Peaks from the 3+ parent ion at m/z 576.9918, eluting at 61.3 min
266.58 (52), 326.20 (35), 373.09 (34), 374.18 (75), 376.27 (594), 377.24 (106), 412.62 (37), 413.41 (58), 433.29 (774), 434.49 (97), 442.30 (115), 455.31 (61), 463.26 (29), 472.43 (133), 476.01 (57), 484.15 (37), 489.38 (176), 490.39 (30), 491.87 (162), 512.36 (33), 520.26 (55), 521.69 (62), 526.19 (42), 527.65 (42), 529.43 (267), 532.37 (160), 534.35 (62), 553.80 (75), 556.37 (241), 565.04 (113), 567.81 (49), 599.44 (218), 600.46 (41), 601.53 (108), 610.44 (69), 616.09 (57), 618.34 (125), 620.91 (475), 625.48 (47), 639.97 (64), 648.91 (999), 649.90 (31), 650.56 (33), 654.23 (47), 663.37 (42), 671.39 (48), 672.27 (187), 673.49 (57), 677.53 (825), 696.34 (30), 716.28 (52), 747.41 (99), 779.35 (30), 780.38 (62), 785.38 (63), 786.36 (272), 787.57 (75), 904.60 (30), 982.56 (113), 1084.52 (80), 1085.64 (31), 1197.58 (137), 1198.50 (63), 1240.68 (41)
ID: EGEATLAPSLDLVGK[+229.1629]
Posterior probability: 99%
Formula: C73[13C]4H130N17[15N]O26; Precursor error: +1.6 ppm; Bonds covered: 7 of 14; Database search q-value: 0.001; Protein: Alkyl hydroperoxide reductase C (ahpC, P0AE10); Position in protein: 172-186; Organism: Escherichia coli; Measured neutral mass: 1727.954 Da; Order not fixed by the main ion series: E1-T5, P8-D11
Peak assignments:
266.58 52 unknown
326.20 35 unknown
373.09 34 unknown
374.18 75 unknown
376.27 594 y1
377.24 106 y1 M+1
412.62 37 unknown
413.41 58 unknown
433.29 774 y2
434.49 97 y2 M+1
442.30 115 unknown
455.31 61 unknown
463.26 29 unknown
472.43 133 unknown
476.01 57 unknown
484.15 37 unknown
489.38 176 unknown
490.39 30 unknown
491.87 162 unknown
512.36 33 unknown
520.26 55 unknown
521.69 62 unknown
526.19 42 unknown
527.65 42 unknown
529.43 267 y8(2+)
532.37 160 y3
534.35 62 unknown
553.80 75 unknown
556.37 241 unknown
565.04 113 y9(2+)
567.81 49 unknown
599.44 218 b12(2+)
600.46 41 unknown
601.53 108 unknown
610.44 69 unknown
616.09 57 unknown
618.34 125 unknown
620.91 475 y10(2+)
625.48 47 unknown
639.97 64 b13-18(2+)
648.91 999 b13(2+)
649.90 31 unknown
650.56 33 unknown
654.23 47 unknown
663.37 42 unknown
671.39 48 unknown
672.27 187 b7
673.49 57 unknown
677.53 825 b14(2+)
696.34 30 unknown
716.28 52 unknown
747.41 99 unknown
779.35 30 unknown
780.38 62 unknown
785.38 63 unknown
786.36 272 unknown
787.57 75 unknown
904.60 30 unknown
982.56 113 unknown
1084.52 80 b11
1085.64 31 b11 M+1
1197.58 137 b12
1198.50 63 b12 M+1
1240.68 41 unknown

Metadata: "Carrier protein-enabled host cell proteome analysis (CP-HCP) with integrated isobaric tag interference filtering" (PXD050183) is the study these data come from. Sample: Escherichia coli. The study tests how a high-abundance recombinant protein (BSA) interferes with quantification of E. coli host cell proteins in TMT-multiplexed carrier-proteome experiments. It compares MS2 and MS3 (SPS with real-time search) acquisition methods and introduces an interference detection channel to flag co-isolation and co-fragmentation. Recorded for this sample: strain: DH5-alpha; material: cell lysate digest; medium: LB broth. The digestion used trypsin. The instrument was Orbitrap Fusion, and the fragmentation method was CID. Fragment m/z values are accurate only to about 0.5.